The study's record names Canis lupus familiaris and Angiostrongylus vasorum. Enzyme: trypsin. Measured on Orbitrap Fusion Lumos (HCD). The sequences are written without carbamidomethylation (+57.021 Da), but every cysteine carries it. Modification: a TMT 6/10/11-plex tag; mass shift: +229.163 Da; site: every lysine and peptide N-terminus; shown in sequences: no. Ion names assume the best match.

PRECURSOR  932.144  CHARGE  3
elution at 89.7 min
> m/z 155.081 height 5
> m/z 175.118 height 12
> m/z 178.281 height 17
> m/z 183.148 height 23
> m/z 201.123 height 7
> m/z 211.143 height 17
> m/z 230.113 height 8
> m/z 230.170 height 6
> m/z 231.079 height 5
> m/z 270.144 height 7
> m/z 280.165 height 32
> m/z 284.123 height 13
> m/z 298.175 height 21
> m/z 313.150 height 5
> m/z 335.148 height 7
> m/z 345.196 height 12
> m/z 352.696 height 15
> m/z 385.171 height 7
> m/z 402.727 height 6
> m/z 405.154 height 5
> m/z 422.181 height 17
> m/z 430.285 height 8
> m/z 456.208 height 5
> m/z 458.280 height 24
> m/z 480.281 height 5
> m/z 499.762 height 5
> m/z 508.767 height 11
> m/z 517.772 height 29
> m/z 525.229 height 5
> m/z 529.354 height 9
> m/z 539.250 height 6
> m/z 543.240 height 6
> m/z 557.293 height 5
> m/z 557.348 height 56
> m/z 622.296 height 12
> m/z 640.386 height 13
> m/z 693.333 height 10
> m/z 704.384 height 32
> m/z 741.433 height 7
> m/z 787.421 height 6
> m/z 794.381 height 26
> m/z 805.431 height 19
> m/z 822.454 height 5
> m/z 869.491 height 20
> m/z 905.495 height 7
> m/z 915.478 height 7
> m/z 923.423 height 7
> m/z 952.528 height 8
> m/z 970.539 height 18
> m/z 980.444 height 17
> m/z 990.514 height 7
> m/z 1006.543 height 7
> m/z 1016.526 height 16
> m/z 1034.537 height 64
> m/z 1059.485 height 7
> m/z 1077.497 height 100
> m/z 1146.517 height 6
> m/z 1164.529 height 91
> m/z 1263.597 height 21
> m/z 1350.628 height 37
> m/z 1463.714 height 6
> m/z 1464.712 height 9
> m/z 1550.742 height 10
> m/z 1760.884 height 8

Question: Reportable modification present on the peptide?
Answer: Yes, report oxidation on M4.

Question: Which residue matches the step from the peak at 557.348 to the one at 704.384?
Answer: Observed difference: 147.036. Matching residue: methionine (M) with oxidation. Residue mass: 147.035.

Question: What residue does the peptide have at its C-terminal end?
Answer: That is arginine (R).

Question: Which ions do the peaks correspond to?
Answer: 155.081 -> int. PG, 175.118 -> y1, 183.148 -> int. PL-28, 201.123 -> int. LS, 211.143 -> int. PL, 230.113 -> int. TQ, 230.170 -> tag ion, 280.165 -> int. PLS-18, 284.123 -> int. PGE, 298.175 -> int. PLS, 335.148 -> y2, 345.196 -> b1, 385.171 -> int. PGET, 405.154 -> y3-17, 422.181 -> y3, 430.285 -> a2, 456.208 -> int. PGETA, 458.280 -> b2, 529.354 -> a3, 539.250 -> y10^2, 543.240 -> int. PGETAS, 557.348 -> b3, 622.296 -> y5, 640.386 -> b4-64, 693.333 -> y6, 704.384 -> b4, 741.433 -> b5-64, 787.421 -> b5-18, 794.381 -> y7, 805.431 -> b5, 869.491 -> b6-64, 915.478 -> b6-18, 923.423 -> y8, 970.539 -> b7-64, 980.444 -> y9, 1006.543 -> a7, 1016.526 -> b7-18, 1034.537 -> b7, 1059.485 -> y10-18, 1077.497 -> y10, 1146.517 -> y11-18, 1164.529 -> y11, 1263.597 -> y12, 1350.628 -> y13, 1463.714 -> y14, 1464.712 -> y14 iso1, 1550.742 -> y15, 1760.884 -> y17

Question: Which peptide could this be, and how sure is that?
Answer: DIVM[Oxidation]TQTPLSLSVSPGETASISCR (0.99)

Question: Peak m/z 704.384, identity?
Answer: m/z 704.384 is assigned as b4, that is, the first 4 residues (DIVM), charge 1+.

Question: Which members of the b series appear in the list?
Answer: b1, b2, b3, b4, b5 and b7.